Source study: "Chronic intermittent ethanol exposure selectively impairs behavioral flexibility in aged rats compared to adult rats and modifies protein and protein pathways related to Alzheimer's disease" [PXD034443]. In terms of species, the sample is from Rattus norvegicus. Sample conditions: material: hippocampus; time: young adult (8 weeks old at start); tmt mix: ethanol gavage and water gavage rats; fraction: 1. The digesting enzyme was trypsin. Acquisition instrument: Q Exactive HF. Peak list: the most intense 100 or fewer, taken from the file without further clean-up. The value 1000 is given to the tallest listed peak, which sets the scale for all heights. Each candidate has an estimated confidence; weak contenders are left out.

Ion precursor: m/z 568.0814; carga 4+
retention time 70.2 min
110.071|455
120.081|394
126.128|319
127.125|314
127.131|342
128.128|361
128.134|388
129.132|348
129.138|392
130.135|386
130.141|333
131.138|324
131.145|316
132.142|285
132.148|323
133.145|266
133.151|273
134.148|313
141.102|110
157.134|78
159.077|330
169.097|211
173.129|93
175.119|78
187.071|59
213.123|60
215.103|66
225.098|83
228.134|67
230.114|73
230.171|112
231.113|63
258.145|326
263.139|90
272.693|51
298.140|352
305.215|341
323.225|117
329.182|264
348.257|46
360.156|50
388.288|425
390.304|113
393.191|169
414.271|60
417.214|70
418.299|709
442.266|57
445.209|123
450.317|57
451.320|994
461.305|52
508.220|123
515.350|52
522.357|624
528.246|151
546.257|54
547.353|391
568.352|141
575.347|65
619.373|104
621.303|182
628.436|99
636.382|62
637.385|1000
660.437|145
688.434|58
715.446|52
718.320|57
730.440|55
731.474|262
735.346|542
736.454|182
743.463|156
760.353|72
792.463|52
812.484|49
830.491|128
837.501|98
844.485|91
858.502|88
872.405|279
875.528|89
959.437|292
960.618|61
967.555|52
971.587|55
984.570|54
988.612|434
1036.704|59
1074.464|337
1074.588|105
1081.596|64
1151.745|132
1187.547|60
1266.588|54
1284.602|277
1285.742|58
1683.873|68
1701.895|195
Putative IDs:
- TGVAINK(+304.21)PAEFTVDAK(+304.21) | secure, 99%
Modified residues: a TMTpro tag on K7 and a TMTpro tag on K16
Molecular formula: C90[13C]14H171N21[15N]4O30
Monoisotopic mass: 2268.2975 Da
Cleavages seen: 11 of 15
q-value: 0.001
Organism: Rattus norvegicus
Neutral mass: 2268.296 Da
Residues the ladder does not order: T1-G2, N6-K7, P8-E10
Peak annotations: y1 at 451.320, y2 at 522.357, y3 at 637.385, y4 at 736.454, y5 at 837.501, y6 at 984.570, b2 at 159.077, b3 at 258.145, b4 at 329.182, b5 at 442.266, b7 at 988.612, b10 at 1285.742, y3-H2O at 619.373, b7-NH3 at 971.587, a5 at 414.271, a7 at 960.618, int GVA at 228.134, int PAE at 298.140, int PAEF at 445.209, int PAEFT at 546.257, int INK(+304.21) at 660.437, int NK(+304.21)PA at 715.446, int K(+304.21)PAE at 730.440, int AINK(+304.21) at 731.474, immonium F at 120.081, intact tag at 305.215, tag reporter at 126.128, tag reporter at 127.125, tag reporter at 127.131, tag reporter at 128.128, tag reporter at 128.134, tag reporter at 129.132, tag reporter at 129.138, tag reporter at 130.135, tag reporter at 130.141, tag reporter at 131.138, tag reporter at 131.145, tag reporter at 132.142, tag reporter at 132.148, tag reporter at 133.145, tag reporter at 133.151, tag reporter at 134.148